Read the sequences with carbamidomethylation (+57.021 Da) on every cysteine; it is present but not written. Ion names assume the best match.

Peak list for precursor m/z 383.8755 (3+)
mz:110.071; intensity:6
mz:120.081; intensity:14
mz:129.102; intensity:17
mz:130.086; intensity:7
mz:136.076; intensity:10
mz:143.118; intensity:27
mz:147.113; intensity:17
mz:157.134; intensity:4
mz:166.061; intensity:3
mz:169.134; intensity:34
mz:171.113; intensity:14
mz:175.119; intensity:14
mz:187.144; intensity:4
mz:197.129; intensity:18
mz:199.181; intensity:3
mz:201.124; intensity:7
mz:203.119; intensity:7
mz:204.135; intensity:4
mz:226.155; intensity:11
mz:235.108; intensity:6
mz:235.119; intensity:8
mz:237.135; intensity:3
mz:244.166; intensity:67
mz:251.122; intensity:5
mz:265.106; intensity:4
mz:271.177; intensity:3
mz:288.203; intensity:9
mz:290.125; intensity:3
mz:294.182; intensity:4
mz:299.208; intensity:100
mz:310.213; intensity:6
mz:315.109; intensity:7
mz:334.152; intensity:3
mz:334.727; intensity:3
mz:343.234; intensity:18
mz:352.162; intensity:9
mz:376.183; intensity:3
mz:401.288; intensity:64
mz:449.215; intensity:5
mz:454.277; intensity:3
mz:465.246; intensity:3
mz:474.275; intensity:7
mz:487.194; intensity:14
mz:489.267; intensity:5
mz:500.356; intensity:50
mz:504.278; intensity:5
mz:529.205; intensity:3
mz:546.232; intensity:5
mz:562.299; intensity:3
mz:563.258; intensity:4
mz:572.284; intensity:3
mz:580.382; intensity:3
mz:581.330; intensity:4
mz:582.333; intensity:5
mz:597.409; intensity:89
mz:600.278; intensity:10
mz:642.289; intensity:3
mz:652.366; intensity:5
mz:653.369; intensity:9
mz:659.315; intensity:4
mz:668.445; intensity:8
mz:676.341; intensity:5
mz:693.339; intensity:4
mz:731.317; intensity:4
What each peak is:
ion	m/z
y1	147.113
y2	244.166
y3	343.234
y4	474.275
y5^2	294.182
b5	563.258
b6	676.341
y1-18	129.102
y1-17	130.086
y2-18	226.155
b5-17	546.232
b6-17	659.315
immonium H	110.071
Candidate peptides:
  NPHVDLMVPK: confident
PTMs: none | Molecular formula: C51H84N14O14S | Calculated monoisotopic mass: 1148.6012 Da | Mass error: +3.0 ppm | Cleavages seen: 5 of 9
Further peaks fit a co-eluting peptide: VAPVLIR/2 at m/z 384.26, with b2 171.113, y1 175.119, y2 288.203, y3 401.288, y4 500.356, y5 597.409, y6 668.445

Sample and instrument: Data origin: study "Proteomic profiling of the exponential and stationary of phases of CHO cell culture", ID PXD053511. Source species: Cricetulus griseus. Conditions of this sample: strain: CHO-K1GS (non-antibody producing); material: cell pellet; medium: CD FortiCHO with 4 mM L-glutamine; treatment: cycloheximide before harvest; dose: 100 µg/ml for 5 min; time: 96 h (exponential phase). The peptides come from proteins digested with trypsin. Acquisition details: instrument Orbitrap Eclipse, fragmentation HCD.